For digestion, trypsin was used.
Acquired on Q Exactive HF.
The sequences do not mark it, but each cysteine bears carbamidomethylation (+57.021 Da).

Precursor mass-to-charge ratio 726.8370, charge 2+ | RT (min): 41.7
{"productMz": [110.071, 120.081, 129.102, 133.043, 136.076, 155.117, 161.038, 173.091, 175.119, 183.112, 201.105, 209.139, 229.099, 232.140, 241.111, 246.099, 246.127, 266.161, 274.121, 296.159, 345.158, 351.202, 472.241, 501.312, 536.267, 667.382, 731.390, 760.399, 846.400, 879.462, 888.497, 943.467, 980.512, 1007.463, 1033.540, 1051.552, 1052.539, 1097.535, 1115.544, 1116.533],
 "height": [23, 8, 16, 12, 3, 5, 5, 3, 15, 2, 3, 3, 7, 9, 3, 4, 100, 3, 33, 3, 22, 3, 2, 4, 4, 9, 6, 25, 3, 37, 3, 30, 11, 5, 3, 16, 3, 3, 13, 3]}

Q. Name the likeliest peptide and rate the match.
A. CIATPDM(+15.99)M(+15.99)GLVGR (99%)

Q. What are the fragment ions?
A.
246.127: a2
274.121: b2
943.467: y9-CH4SO
345.158: b3
175.119: y1
1115.544: y11-CH4SO
133.043: a1
232.140: y2
731.390: y7-CH4SO
1007.463: y9
501.312: y5
173.091: int(AT)

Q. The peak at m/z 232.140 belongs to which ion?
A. At m/z 232.140 the ion is y2, which denotes the last 2 residues (GR), charge 1+.

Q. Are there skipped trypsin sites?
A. No.

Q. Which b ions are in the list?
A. b2 and b3.

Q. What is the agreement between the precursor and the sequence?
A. m/z (calc) = 726.8358; error = +1.6 ppm.